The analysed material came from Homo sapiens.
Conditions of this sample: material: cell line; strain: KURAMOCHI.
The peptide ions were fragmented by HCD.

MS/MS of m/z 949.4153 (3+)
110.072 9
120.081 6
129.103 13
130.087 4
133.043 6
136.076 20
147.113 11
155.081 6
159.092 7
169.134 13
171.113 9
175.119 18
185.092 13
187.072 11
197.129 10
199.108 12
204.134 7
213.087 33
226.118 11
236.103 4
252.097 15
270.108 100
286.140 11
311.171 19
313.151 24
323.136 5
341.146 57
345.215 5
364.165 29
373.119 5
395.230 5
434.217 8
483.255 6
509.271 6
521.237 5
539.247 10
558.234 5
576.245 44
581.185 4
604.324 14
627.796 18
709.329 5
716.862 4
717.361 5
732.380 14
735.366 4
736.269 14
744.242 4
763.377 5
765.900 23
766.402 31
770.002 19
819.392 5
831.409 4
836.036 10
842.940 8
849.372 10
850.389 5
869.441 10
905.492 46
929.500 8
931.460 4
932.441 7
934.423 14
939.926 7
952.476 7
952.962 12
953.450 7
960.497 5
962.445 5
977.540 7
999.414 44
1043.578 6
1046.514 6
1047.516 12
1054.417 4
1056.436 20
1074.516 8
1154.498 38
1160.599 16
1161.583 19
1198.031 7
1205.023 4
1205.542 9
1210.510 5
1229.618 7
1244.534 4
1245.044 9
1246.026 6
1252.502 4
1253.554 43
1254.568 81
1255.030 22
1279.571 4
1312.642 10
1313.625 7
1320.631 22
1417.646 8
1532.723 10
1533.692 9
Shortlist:
- DPGAPTPVNPC(cam)C(cam)YYPC(cam)QHQGIC(cam)VR (confidence 99%)
Modified residues: carbamidomethylation on C11, carbamidomethylation on C12, carbamidomethylation on C16 and carbamidomethylation on C22
Molecular formula: C120H180N36O37S4
Precursor error: +1.7 ppm
Intensity explained: 48%
Bond coverage: 14 of 23
From protein: Prostaglandin G/H synthase 1 (PTGS1, P23219)
Protein's organism: Homo sapiens
Measured neutral mass: 2845.224 Da
Stretches of unproven order: D1-P2, P7-V8, P10-Y13, P15-Q17, G20-I21, C22-V23
Peaks accounted for: {"110.072": "imm. H", "133.043": "imm. C(cam)", "136.076": "imm. Y", "155.081": "int PG", "169.134": "int PV-CO", "171.113": "int GI", "175.119": "y1", "185.092": "a2", "197.129": "int PV", "199.108": "int PT", "213.087": "b2", "226.118": "int PGA", "252.097": "b3-H2O", "270.108": "b3", "311.171": "int PVN", "313.151": "a4", "323.136": "b4-H2O", "341.146": "b4", "395.230": "int PTPV", "434.217": "y3", "509.271": "int PTPVN", "521.237": "b6-H2O", "539.247": "b6", "581.185": "int PC(cam)C(cam)Y", "604.324": "y5", "627.796": "y10 2+", "709.329": "y11 2+", "717.361": "b8-H2O", "732.380": "y6", "735.366": "b8", "869.441": "y7", "999.414": "y15 2+", "1056.436": "y16 2+", "1154.498": "y18 2+", "1205.023": "y19 2+", "1244.534": "y20-H2O 2+", "1245.044": "y20-NH3 2+", "1253.554": "y20 2+", "1417.646": "y11"}